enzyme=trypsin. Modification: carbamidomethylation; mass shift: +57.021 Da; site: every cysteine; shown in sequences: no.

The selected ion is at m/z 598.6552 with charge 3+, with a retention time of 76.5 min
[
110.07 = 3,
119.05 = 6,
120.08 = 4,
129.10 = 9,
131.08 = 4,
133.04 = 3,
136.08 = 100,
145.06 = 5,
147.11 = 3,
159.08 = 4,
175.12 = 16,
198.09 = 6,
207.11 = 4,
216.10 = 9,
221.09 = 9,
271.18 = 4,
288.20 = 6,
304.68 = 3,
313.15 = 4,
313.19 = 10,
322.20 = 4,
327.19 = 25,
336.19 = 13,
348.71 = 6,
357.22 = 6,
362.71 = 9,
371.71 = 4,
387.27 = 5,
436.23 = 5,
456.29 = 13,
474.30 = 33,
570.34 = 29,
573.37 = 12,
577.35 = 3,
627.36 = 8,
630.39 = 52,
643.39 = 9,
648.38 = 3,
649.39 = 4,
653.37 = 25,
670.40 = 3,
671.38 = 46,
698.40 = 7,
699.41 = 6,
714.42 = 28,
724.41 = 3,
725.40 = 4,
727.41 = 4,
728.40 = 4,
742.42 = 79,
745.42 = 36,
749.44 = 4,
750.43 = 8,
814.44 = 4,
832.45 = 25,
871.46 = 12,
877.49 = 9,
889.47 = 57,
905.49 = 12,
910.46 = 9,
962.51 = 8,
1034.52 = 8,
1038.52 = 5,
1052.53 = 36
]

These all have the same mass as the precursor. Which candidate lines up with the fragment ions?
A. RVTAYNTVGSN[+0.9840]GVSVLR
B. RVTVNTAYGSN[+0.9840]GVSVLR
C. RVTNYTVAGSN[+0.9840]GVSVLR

The answer is B.

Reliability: 0.99
Explained peaks:
y1 175.12
y2 288.20
y3 387.27
y4 474.30
y5 573.37
y6 630.39
y7 745.42
y8 832.45
y9 889.47
y10 1052.53
b3 357.22
b4 456.29
b5 570.34
b6 671.38
b6²⁺ 336.19
b7 742.42
b7²⁺ 371.71
b8 905.49
b9 962.51
y2-NH3 271.18
y7-H2O 727.41
y8-H2O 814.44
y9-H2O 871.46
y9-H2O²⁺ 436.23
y10-H2O 1034.52
b2-NH3²⁺ 120.08
b6-H2O 653.37
b6-H2O²⁺ 327.19
b7-H2O 724.41
b7-NH3 725.40
b7-H2O²⁺ 362.71
a6 643.39
a7 714.42
a8 877.49
GS internal 145.06
NT-H2O internal 198.09
NT internal 216.10
YG internal 221.09
immonium Y 136.08